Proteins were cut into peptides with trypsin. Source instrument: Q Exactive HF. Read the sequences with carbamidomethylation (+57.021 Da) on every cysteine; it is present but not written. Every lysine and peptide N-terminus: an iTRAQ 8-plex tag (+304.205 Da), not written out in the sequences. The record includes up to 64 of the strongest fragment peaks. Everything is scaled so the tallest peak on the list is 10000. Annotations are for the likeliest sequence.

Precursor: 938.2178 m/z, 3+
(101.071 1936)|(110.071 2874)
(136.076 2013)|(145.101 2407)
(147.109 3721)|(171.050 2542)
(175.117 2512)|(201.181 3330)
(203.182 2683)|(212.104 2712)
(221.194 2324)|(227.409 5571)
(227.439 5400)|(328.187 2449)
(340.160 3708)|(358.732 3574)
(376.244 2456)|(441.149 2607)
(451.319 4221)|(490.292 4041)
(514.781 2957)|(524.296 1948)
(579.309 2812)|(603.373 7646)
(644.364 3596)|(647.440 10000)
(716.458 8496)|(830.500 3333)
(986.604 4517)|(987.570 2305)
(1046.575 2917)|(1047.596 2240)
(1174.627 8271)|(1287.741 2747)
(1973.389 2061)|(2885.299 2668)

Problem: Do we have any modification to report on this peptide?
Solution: No modifications to list.

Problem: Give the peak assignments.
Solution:
ion	m/z
y_1 +K	451.32
y_3 +PV	647.44
y_6 +PNQ	986.60
b_1 +A	376.24
b_2 +N	490.29
b_3 +I	603.37
b_4 +L	716.46
b_5 +N	830.50
b_7 +SE	1046.58
b_8 +Q	1174.63
b_9 +I	1287.74
internal PN	212.10
internal IVD	328.19
internal PNQ	340.16
imm(Q)	101.07

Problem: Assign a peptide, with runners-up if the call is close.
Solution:
1. ANILNSEQIIVDVLPNQPVK - 0.99